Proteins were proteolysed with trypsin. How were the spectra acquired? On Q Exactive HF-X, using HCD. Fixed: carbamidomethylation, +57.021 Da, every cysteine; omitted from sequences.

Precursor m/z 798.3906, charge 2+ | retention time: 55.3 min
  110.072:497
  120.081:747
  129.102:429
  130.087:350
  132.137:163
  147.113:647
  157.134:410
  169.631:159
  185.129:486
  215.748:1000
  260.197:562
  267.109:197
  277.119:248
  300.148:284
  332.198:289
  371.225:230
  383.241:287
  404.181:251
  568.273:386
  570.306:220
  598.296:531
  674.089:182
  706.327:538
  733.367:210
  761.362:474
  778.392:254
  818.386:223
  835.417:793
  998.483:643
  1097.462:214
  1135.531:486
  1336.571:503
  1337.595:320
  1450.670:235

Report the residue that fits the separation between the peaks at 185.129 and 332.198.
Gap of 147.069 observed, consistent with residue mass 147.068 for phenylalanine (F).

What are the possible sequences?
#1 ALFEHYGPYEELK (0.99)

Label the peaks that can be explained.
- imm. H, 110.072
- imm. F, 120.081
- y1-H2O, 129.102
- y1-NH3, 130.087
- y1, 147.113
- a2, 157.134
- b2, 185.129
- y2, 260.197
- EH internal, 267.109
- FE internal, 277.119
- b3, 332.198
- y3-H2O, 371.225
- y9++, 568.273
- a5, 570.306
- b5, 598.296
- y11++, 706.327
- a6, 733.367
- b6, 761.362
- y6, 778.392
- b7, 818.386
- y7, 835.417
- y8, 998.483
- y9, 1135.531
- b11, 1336.571

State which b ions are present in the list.
b2, b3, b5, b6, b7 and b11.

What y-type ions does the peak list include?
y1, y2, y6, y7, y8, y9 and y11.

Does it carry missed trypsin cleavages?
Count: 0.